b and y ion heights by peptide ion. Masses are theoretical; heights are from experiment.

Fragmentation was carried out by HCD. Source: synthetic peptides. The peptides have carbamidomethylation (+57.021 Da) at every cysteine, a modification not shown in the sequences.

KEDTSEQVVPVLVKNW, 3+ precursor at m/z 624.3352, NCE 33
* 187.09 [1%] "b3 2+"
* 205.10 [25%] "y1"
* 258.14 [4%] "b2"
* 319.14 [22%] "y2"
* 345.65 [11%] "b6 2+"
* 373.17 [5%] "b3"
* 409.68 [36%] "b7 2+"
* 428.26 [86%] "y7 2+"
* 447.24 [59%] "y3"
* 459.21 [15%] "b8 2+"
* 474.22 [9%] "b4"
* 477.79 [3%] "y8 2+"
* 508.75 [3%] "b9 2+"
* 546.30 [28%] "y4"
* 557.27 [4%] "b10 2+"
* 561.25 [11%] "b5"
* 659.39 [37%] "y5"
* 690.29 [30%] "b6"
* 758.46 [10%] "y6"
* 818.35 [100%] "b7"
* 855.51 [81%] "y7"
* 917.42 [92%] "b8"
* 954.58 [2%] "y8"
* 1016.49 [21%] "b9"
* 1212.61 [1%] "b11"

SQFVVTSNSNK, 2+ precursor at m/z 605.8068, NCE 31
* 147.11 [1%] "y1"
* 216.10 [100%] "b2"
* 261.16 [4%] "y2"
* 348.19 [5%] "y3"
* 363.17 [45%] "b3"
* 375.19 [1%] "y7 2+"
* 462.23 [18%] "y4"
* 462.23 [18%] "b4"
* 498.26 [1%] "y9 2+"
* 549.26 [16%] "y5"
* 561.30 [2%] "b5"
* 650.31 [46%] "y6"
* 749.38 [72%] "y7"
* 749.38 [72%] "b7"
* 848.45 [46%] "y8"
* 995.52 [70%] "y9"

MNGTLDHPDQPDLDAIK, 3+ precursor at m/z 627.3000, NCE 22
* 147.11 [5%] "y1"
* 246.09 [23%] "b2"
* 303.11 [4%] "b3"
* 331.23 [2%] "y3"
* 386.22 [8%] "y7 2+"
* 404.16 [2%] "b4"
* 491.21 [2%] "b9 2+"
* 555.24 [2%] "b10 2+"
* 556.29 [14%] "y10 2+"
* 559.34 [3%] "y5"
* 624.81 [7%] "y11 2+"
* 674.37 [1%] "y6"
* 682.33 [12%] "y12 2+"
* 738.87 [28%] "y13 2+"
* 769.33 [2%] "b7"
* 771.42 [13%] "y7"
* 775.33 [2%] "b14 2+"
* 789.39 [10%] "y14 2+"
* 810.85 [1%] "b15 2+"
* 817.90 [100%] "y15 2+"
* 874.93 [71%] "y16 2+"
* 899.48 [2%] "y8"
* 981.41 [1%] "b9"
* 1109.47 [1%] "b10"
* 1111.56 [3%] "y10"

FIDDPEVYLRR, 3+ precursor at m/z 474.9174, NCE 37
* 175.12 [13%] "y1"
* 222.66 [1%] "y3 2+"
* 261.16 [2%] "b2"
* 304.19 [1%] "y4 2+"
* 331.22 [1%] "y2"
* 353.72 [10%] "y5 2+"
* 376.19 [1%] "b3"
* 418.24 [2%] "y6 2+"
* 444.30 [1%] "y3"
* 466.77 [100%] "y7 2+"
* 524.28 [6%] "y8 2+"
* 581.80 [8%] "y9 2+"
* 607.37 [3%] "y4"
* 638.34 [3%] "y10 2+"
* 706.44 [3%] "y5"
* 835.48 [2%] "y6"
* 932.53 [1%] "y7"

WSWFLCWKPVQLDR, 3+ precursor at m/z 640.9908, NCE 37
* 175.12 [21%] "y1"
* 274.12 [25%] "b2"
* 290.15 [2%] "y2"
* 364.21 [3%] "y6 2+"
* 403.23 [3%] "y3"
* 428.26 [3%] "y7 2+"
* 460.20 [2%] "b3"
* 531.29 [8%] "y4"
* 601.31 [7%] "y9 2+"
* 607.27 [1%] "b4"
* 630.36 [5%] "y5"
* 657.85 [6%] "y10 2+"
* 727.41 [100%] "y6"
* 731.39 [5%] "y11 2+"
* 816.41 [1%] "b12 2+"
* 824.43 [1%] "y12 2+"
* 855.50 [23%] "y7"
* 867.94 [2%] "y13 2+"
* 1041.58 [18%] "y8"
* 1201.61 [16%] "y9"
* 1314.70 [7%] "y10"
* 1461.77 [2%] "y11"

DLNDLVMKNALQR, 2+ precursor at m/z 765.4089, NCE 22
* 175.12 [21%] "y1"
* 229.12 [14%] "b2"
* 303.18 [12%] "y2"
* 343.16 [11%] "b3"
* 416.26 [9%] "y3"
* 458.19 [45%] "b4"
* 480.28 [3%] "y8 2+"
* 487.30 [14%] "y4"
* 536.82 [59%] "y9 2+"
* 571.27 [45%] "b5"
* 594.33 [15%] "y10 2+"
* 601.34 [56%] "y5"
* 651.35 [62%] "y11 2+"
* 670.34 [42%] "b6"
* 707.90 [91%] "y12 2+"
* 729.44 [43%] "y6"
* 801.38 [16%] "b7"
* 860.48 [100%] "y7"
* 929.48 [6%] "b8"
* 959.55 [54%] "y8"
* 1043.52 [6%] "b9"
* 1072.63 [14%] "y9"
* 1114.56 [7%] "b10"
* 1187.66 [7%] "y10"
* 1227.64 [4%] "b11"
* 1301.70 [3%] "y11"
* 1355.70 [8%] "b12"

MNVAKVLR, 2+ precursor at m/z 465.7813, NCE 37
* 175.12 [28%] "y1"
* 246.09 [77%] "b2"
* 258.19 [4%] "y4 2+"
* 288.20 [10%] "y2"
* 293.71 [4%] "y5 2+"
* 343.24 [6%] "y6 2+"
* 345.16 [10%] "b3"
* 387.27 [26%] "y3"
* 400.26 [5%] "y7 2+"
* 515.37 [39%] "y4"
* 586.40 [100%] "y5"
* 685.47 [50%] "y6"
* 799.51 [36%] "y7"

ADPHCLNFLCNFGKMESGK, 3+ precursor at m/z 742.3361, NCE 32
* 147.11 [47%] "y1"
* 187.07 [17%] "b2"
* 204.13 [19%] "y2"
* 291.17 [39%] "y3"
* 420.21 [16%] "y4"
* 551.25 [18%] "y5"
* 679.34 [16%] "y6"
* 736.37 [100%] "y7"
* 808.34 [22%] "b7"
* 883.43 [80%] "y8"
* 902.91 [70%] "y15 2+"
* 955.41 [20%] "b8"
* 971.44 [15%] "y16 2+"
* 997.48 [68%] "y9"
* 1157.51 [65%] "y10"

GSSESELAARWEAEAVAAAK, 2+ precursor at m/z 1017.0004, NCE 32
* 147.11 [57%] "y1"
* 218.15 [94%] "y2"
* 289.19 [81%] "y3"
* 360.22 [100%] "y4"
* 361.14 [6%] "b4"
* 459.29 [22%] "y5"
* 530.33 [22%] "y6"
* 577.21 [10%] "b6"
* 587.78 [5%] "b11 2+"
* 652.30 [13%] "b12 2+"
* 659.37 [10%] "y7"
* 687.82 [24%] "b13 2+"
* 690.29 [7%] "b7"
* 728.90 [14%] "y14 2+"
* 730.41 [10%] "y8"
* 752.34 [51%] "b14 2+"
* 761.33 [9%] "b8"
* 787.86 [64%] "b15 2+"
* 832.37 [9%] "b9"
* 836.94 [12%] "y16 2+"
* 837.39 [24%] "b16 2+"
* 872.91 [10%] "b17 2+"
* 901.46 [5%] "y17 2+"
* 908.43 [7%] "b18 2+"
* 988.47 [29%] "b10"
* 988.49 [29%] "y19 2+"
* 1045.53 [9%] "y10"
* 1174.55 [13%] "b11"
* 1201.63 [9%] "y11"
* 1272.67 [9%] "y12"
* 1303.59 [37%] "b12"
* 1343.71 [12%] "y13"
* 1374.63 [21%] "b13"
* 1456.79 [9%] "y14"
* 1503.67 [38%] "b14"
* 1574.71 [51%] "b15"
* 1672.87 [7%] "y16"
* 1673.78 [32%] "b16"
* 1744.81 [25%] "b17"
* 1815.85 [27%] "b18"
* 1886.89 [15%] "b19"

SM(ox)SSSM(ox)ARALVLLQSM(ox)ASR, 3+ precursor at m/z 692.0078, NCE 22
* 175.12 [14%] "y1"
* 235.07 [35%] "b2"
* 262.15 [9%] "y2"
* 322.11 [6%] "b3"
* 333.19 [13%] "y3"
* 348.16 [12%] "y6 2+"
* 404.70 [17%] "y7 2+"
* 435.68 [4%] "b8 2+"
* 461.24 [23%] "y8 2+"
* 471.19 [16%] "b9 2+"
* 480.22 [18%] "y4"
* 527.74 [47%] "b10 2+"
* 567.26 [63%] "y5"
* 577.27 [70%] "b11 2+"
* 633.81 [84%] "b12 2+"
* 690.35 [56%] "b13 2+"
* 695.31 [100%] "y6"
* 754.38 [24%] "b14 2+"
* 789.93 [8%] "y14 2+"
* 808.40 [56%] "y7"
* 833.44 [15%] "y15 2+"
* 871.42 [6%] "b16 2+"
* 876.96 [26%] "y16 2+"
* 906.94 [6%] "b17 2+"
* 920.47 [84%] "y17 2+"
* 921.48 [70%] "y8"
* 950.45 [9%] "b18 2+"
* 1020.55 [15%] "y9"
* 1054.47 [12%] "b10"
* 1153.53 [18%] "b11"
* 1266.62 [9%] "b12"

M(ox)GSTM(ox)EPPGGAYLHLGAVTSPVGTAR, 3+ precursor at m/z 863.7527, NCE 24
* 205.06 [5%] "b2"
* 540.18 [2%] "b5"
* 633.35 [8%] "y13 2+"
* 669.22 [13%] "b6"
* 689.89 [4%] "y14 2+"
* 731.31 [4%] "b14 2+"
* 771.43 [3%] "y15 2+"
* 787.85 [7%] "b15 2+"
* 788.43 [7%] "y8"
* 912.49 [13%] "y19 2+"
* 961.02 [100%] "y20 2+"
* 1015.55 [16%] "y11"
* 1025.54 [9%] "y21 2+"
* 1099.06 [5%] "y22 2+"
* 1128.64 [6%] "y12"
* 1149.58 [7%] "y23 2+"
* 1265.70 [3%] "y13"

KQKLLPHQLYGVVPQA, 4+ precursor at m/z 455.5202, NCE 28
* 129.09 [1%] "b3 3+"
* 218.11 [2%] "y2"
* 257.16 [1%] "b2"
* 306.22 [1%] "b5 2+"
* 315.17 [15%] "y3"
* 325.20 [1%] "b8 3+"
* 362.90 [1%] "b9 3+"
* 414.23 [1%] "y4"
* 423.27 [2%] "b7 2+"
* 469.28 [1%] "b12 3+"
* 487.30 [4%] "b8 2+"
* 498.34 [1%] "b4"
* 502.30 [1%] "b13 3+"
* 543.84 [6%] "b9 2+"
* 611.42 [3%] "b5"
* 625.37 [4%] "b10 2+"
* 653.89 [51%] "b11 2+"
* 703.42 [100%] "b12 2+"
* 752.95 [24%] "b13 2+"
* 845.54 [1%] "b7"

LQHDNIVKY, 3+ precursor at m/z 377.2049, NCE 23
* 182.08 [23%] "y1"
* 190.11 [3%] "b3 2+"
* 205.13 [4%] "y3 2+"
* 242.15 [6%] "b2"
* 247.62 [14%] "b4 2+"
* 261.67 [7%] "y4 2+"
* 304.64 [19%] "b5 2+"
* 310.18 [47%] "y2"
* 318.69 [2%] "y5 2+"
* 361.19 [8%] "b6 2+"
* 379.21 [10%] "b3"
* 409.24 [100%] "y3"
* 444.73 [27%] "y7 2+"
* 494.24 [10%] "b4"
* 508.76 [51%] "y8 2+"
* 522.33 [18%] "y4"
* 608.28 [62%] "b5"
* 636.37 [8%] "y5"
* 721.36 [14%] "b6"
* 751.40 [7%] "y6"
* 820.43 [10%] "b7"